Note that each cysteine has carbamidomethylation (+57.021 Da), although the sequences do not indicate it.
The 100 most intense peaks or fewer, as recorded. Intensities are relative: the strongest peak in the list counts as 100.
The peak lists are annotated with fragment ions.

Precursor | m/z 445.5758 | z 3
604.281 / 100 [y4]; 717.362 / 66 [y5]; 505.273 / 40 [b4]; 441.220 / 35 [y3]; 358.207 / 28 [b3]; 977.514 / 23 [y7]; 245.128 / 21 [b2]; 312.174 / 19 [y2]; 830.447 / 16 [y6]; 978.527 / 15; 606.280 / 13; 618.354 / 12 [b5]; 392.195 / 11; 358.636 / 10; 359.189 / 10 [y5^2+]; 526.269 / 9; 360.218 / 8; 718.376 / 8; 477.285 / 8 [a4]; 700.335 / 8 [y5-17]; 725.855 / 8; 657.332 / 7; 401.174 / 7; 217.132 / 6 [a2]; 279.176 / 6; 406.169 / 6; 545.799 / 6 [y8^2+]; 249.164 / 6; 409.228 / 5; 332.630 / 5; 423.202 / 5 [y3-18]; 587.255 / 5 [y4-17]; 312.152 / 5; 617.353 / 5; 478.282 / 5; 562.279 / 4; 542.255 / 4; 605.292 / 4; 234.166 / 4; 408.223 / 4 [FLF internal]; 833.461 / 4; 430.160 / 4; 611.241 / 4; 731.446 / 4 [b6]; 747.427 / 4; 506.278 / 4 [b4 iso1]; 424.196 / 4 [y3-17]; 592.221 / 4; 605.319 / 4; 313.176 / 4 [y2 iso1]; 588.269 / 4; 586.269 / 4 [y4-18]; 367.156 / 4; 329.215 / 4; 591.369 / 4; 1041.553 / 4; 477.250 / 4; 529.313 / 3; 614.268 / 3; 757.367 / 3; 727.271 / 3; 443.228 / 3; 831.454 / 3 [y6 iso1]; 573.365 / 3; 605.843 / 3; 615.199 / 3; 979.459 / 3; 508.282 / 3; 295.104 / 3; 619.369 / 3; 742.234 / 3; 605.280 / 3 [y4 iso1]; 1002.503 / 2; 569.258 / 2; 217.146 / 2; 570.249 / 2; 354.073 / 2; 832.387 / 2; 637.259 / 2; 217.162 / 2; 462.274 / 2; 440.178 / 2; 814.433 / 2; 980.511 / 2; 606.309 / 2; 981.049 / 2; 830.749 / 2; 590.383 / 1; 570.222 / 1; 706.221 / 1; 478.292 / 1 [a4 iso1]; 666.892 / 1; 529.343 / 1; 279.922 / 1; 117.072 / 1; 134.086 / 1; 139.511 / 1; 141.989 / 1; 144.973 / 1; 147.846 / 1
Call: PFLFLIYEHR, 99%
Elemental formula: C67H95N15O14 | Calculated monoisotopic mass: 1333.7183 Da | Precursor mass error: -9.5 ppm | Bond coverage: 7 of 9 | Order taken from the database: P1-F2, H9-R10

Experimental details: The sample is from Homo sapiens. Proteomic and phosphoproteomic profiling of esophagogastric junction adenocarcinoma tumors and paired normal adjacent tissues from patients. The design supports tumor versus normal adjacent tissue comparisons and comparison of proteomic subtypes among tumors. Sample conditions: material: esophagogastric junction tissue. The protease here was trypsin. Analysis was carried out on autoflex.